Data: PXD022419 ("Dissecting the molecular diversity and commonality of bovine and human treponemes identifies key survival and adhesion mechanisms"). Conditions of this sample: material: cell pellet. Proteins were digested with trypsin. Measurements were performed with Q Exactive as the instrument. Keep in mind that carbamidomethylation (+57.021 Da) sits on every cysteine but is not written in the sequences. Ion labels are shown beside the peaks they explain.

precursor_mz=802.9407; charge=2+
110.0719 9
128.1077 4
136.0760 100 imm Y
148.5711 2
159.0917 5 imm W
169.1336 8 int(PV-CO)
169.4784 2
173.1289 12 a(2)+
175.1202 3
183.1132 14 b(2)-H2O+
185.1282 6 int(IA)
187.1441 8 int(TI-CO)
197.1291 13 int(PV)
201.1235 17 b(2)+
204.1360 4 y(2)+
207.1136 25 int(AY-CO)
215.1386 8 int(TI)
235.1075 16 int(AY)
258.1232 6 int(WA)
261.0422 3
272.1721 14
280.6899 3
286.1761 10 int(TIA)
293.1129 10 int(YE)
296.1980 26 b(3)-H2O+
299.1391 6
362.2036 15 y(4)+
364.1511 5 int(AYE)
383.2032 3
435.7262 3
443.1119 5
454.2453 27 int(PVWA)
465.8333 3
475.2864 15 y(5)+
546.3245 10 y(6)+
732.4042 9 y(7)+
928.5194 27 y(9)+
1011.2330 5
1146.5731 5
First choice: VTIAYEPVWAIGTGK
Confidence: 99%
Could also be: nothing close
Modifications: none
Elemental formula: C76H117N17O21
Calculated mass: 1603.8610 Da
Explained intensity: 85%
Cleavages seen: 7 of 14
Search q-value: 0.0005
Order taken from the database: V1-T2, I3-E6, P7-V8, G12-T13, G14-K15